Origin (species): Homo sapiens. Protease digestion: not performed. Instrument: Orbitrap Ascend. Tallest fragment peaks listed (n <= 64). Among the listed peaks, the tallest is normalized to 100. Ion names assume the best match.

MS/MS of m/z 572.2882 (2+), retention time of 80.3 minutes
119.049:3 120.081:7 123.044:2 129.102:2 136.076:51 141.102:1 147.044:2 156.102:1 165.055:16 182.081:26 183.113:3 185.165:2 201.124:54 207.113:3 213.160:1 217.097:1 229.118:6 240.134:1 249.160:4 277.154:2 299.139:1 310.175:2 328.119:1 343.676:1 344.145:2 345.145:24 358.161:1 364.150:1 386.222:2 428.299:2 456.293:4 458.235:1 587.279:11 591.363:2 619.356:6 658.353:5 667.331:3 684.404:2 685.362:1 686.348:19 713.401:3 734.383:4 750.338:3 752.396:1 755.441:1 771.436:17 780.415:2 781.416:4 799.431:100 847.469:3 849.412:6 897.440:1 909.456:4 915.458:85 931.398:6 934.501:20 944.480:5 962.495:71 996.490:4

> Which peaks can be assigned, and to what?
182.08 -> y1, 345.15 -> y2, 713.40 -> y5, 915.46 -> y7, 229.12 -> b2, 344.15 -> b3, 587.28 -> b5, 686.35 -> b6, 343.68 -> b6 2+, 799.43 -> b7, 962.50 -> b8, 897.44 -> y7-H2O, 781.42 -> b7-H2O, 944.48 -> b8-H2O, 201.12 -> a2, 658.35 -> a6, 771.44 -> a7, 934.50 -> a8, 185.17 -> int(VL-CO), 213.16 -> int(VL), 249.16 -> int(LY-CO), 277.15 -> int(LY), 456.29 -> int(SRVL), 458.24 -> int(DSRV), 136.08 -> Imm-Y

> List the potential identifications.
1) DLDSRVLYY | 0.99